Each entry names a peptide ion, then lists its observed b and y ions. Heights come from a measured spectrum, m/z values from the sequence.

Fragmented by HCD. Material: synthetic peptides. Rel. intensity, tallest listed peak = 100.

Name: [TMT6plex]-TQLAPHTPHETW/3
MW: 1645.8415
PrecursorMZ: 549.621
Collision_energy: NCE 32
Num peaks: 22
205.097 44 y1
306.145 44 y2
331.218 5 b1
435.187 5 y3
439.258 21 b6(2+)
459.276 72 b2
489.782 28 b7(2+)
502.733 14 y8(2+)
538.309 14 b8(2+)
572.246 9 y4
572.361 86 b3
606.838 56 b9(2+)
643.398 100 b4
669.299 19 y5
671.359 37 b10(2+)
721.883 12 b11(2+)
740.450 5 b5
770.347 9 y6
877.509 12 b6
907.406 5 y7
978.557 28 b7
1004.458 16 y8

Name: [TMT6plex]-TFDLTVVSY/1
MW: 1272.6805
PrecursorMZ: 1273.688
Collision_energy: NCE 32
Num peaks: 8
331.218 11 b1
478.286 9 b2
593.313 99 b3
706.397 42 b4
807.445 100 b5
906.513 76 b6
1005.582 52 b7
1092.614 14 b8

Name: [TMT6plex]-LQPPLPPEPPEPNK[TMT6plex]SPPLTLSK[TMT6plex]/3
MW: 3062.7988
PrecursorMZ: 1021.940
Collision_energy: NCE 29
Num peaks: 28
343.254 31 b1
376.276 7 y1
463.308 9 y2
471.313 100 b2
492.818 7 y7(2+)
568.366 9 b3
576.392 6 y3
677.440 6 y4
714.963 4 y9(2+)
778.502 59 b5
820.511 52 y11(2+)
887.576 9 y6
933.559 7 y13(2+)
982.085 93 y14(2+)
984.629 44 y7
997.080 7 b14(2+)
1040.596 17 b15(2+)
1046.606 2 y15(2+)
1071.661 15 y8
1095.133 9 y16(2+)
1101.651 33 b8
1143.659 85 y17(2+)
1200.201 2 y18(2+)
1248.728 7 y19(2+)
1297.254 65 y20(2+)
1424.799 9 b11
1640.015 9 y11
1963.163 6 y14

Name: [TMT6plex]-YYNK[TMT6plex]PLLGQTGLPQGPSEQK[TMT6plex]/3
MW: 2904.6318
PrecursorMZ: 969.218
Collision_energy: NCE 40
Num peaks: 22
376.276 100 y1
393.234 29 b1
504.334 35 y2
514.302 30 b4(2+)
550.301 10 y8(2+)
556.297 12 b2
619.371 30 b6(2+)
633.377 20 y3
670.340 22 b3
675.913 22 b7(2+)
704.424 16 b8(2+)
720.409 16 y4
768.453 13 b9(2+)
817.462 29 y5
818.977 12 b10(2+)
847.488 19 b11(2+)
874.483 72 y6
1002.542 13 y7
1027.598 28 b4
1099.594 51 y8
1237.734 10 b6
1350.819 10 b7